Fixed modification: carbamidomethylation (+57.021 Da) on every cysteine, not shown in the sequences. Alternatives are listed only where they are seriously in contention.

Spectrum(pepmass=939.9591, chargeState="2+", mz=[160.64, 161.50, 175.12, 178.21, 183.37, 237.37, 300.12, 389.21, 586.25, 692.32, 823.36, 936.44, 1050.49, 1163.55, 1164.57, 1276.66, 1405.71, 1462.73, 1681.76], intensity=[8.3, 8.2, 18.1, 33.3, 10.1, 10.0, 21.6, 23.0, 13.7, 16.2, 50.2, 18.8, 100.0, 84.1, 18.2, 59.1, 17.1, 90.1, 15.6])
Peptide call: ESTVGEIINLMSTDVDR (99%)
Precursor mass error: -0.2 ppm | Cleavages seen: 10 of 16 | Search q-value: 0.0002 | Neutral mass: 1877.904 Da | Residues the ladder does not order: E1-V4, S12-D14, V15-D16
Annotation: {"y_1": 175.12, "b_3-H2O": 300.12, "y_3": 389.21, "y_6": 692.32, "y_7": 823.36, "y_8": 936.44, "y_9": 1050.49, "y_10": 1163.55, "y_11": 1276.66, "y_12": 1405.71, "y_13": 1462.73}

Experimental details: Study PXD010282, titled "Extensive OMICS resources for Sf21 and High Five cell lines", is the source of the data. Organisms in this study: Spodoptera frugiperda and Trichoplusia ni. The sample: strain: High Five; material: cells; extract: tryptic peptides, high pH reversed-phase prefractionated; method: MaxQuant Andromeda peak list, HCD FTMS. The sample was digested using trypsin. Peaks come from MaxQuant's processed lists, in which most multiply charged fragments are given as 1+.